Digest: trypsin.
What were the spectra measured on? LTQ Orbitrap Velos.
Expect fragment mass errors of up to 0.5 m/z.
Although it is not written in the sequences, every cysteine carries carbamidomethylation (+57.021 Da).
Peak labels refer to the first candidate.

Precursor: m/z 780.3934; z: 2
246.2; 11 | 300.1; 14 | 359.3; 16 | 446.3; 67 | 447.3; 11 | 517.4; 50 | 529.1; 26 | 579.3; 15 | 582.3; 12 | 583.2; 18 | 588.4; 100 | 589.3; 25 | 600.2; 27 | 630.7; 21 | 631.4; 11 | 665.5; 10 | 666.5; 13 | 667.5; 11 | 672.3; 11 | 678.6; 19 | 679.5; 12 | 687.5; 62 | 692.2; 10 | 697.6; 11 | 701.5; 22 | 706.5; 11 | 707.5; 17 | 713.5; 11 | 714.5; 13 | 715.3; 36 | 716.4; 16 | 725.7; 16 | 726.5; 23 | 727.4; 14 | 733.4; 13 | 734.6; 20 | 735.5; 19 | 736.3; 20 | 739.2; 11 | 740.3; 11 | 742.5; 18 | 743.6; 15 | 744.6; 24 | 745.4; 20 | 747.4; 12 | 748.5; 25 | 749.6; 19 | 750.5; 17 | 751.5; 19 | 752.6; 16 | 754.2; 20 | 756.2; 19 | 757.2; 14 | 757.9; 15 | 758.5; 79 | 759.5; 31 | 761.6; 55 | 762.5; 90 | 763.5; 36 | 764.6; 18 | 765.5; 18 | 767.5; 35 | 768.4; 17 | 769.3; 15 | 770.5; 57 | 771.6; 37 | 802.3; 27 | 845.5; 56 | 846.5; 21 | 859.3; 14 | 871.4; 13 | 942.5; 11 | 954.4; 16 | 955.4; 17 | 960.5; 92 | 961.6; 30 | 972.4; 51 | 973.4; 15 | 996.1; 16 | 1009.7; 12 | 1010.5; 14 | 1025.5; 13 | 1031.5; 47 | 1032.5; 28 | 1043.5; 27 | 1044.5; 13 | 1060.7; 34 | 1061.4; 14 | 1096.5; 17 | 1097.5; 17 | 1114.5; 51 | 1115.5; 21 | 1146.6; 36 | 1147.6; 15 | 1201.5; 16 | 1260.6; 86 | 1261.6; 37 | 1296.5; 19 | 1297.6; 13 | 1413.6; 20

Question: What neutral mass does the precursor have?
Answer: By the relation M = (m/z − 1.00728) × 2, M is 1558.772 Da.

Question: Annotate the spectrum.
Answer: [(246.2, "y2"), (300.1, "b3"), (359.3, "y3"), (446.3, "y4"), (447.3, "y4 isotope"), (517.4, "y5"), (529.1, "b5"), (582.3, "b6-H2O"), (583.2, "b6-NH3"), (588.4, "y6"), (589.3, "y6 isotope"), (600.2, "b6"), (687.5, "y14^2+"), (701.5, "y7"), (715.3, "b7"), (716.4, "b7 isotope"), (758.5, "y8"), (759.5, "y8 isotope"), (802.3, "b8"), (845.5, "y9"), (846.5, "y9 isotope"), (859.3, "b9"), (954.4, "b10-H2O"), (955.4, "b10-NH3"), (960.5, "y10"), (961.6, "y10 isotope"), (972.4, "b10"), (973.4, "b10 isotope"), (1025.5, "b11-H2O"), (1031.5, "y11"), (1032.5, "y11 isotope"), (1043.5, "b11"), (1044.5, "b11 isotope"), (1096.5, "b12-H2O"), (1114.5, "b12"), (1115.5, "b12 isotope"), (1146.6, "y12"), (1147.6, "y12 isotope"), (1201.5, "b13"), (1260.6, "y13"), (1261.6, "y13 isotope"), (1296.5, "b14-H2O"), (1413.6, "b15")]

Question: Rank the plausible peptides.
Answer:
  DAINDADSGIAASIVK, 99%

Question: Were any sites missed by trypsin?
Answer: Zero missed sites.